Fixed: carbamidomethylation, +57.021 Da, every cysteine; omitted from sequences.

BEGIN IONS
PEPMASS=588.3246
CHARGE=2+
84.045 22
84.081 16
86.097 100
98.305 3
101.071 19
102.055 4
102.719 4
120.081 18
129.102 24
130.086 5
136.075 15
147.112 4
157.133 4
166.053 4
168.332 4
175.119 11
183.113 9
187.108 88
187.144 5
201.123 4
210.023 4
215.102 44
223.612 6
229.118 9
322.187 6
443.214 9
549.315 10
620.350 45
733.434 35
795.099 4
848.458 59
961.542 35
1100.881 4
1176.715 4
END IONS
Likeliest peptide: DVLDIAQVFR
Probability correct: 0.99
Modified residues: none
Molecular formula: C53H86N14O16
Calculated monoisotopic mass: 1174.6346 Da
Precursor mass error: +0.0 ppm
Observed mass: 1174.635 Da
Explained peaks: 84.045 (imm(Q-17)); 86.097 (imm(L/I)); 101.071 (imm(Q)); 120.081 (imm(F)); 175.119 (y_1); 187.108 (a_2); 201.123 (internal LD-28); 215.102 (b_2); 229.118 (internal LD); 322.187 (y_2); 443.214 (b_4); 549.315 (y_4); 620.350 (y_5); 733.434 (y_6); 848.458 (y_7); 961.542 (y_8)

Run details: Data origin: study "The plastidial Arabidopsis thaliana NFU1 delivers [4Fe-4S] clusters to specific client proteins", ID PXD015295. Sample source (organism): Arabidopsis thaliana. Recorded for this sample: material: seedlings; time: 14 days; extract: anti-GFP co-immunoprecipitate. Digestion enzyme: trypsin. MS/MS acquired on Q Exactive. Fragment peaks have been charge-reduced to 1+ wherever their charge could be determined.